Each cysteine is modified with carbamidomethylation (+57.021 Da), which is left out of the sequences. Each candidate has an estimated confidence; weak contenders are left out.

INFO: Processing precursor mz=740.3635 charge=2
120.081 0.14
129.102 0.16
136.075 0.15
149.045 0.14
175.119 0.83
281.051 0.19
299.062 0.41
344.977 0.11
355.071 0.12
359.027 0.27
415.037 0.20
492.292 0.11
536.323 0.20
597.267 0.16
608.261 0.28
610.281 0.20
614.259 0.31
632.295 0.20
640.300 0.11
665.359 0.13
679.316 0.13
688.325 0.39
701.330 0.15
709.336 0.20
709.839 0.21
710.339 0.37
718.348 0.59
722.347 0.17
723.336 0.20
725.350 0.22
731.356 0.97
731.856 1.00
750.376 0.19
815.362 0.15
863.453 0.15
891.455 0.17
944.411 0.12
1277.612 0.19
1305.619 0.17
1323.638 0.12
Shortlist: no reliable match

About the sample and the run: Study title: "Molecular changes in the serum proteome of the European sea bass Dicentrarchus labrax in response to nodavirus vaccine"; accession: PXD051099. Species: Dicentrarchus labrax. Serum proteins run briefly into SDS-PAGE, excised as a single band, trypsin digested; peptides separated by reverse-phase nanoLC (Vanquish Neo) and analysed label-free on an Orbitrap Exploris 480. Digestion of the proteins employed trypsin. Instrument used: Orbitrap Exploris 480.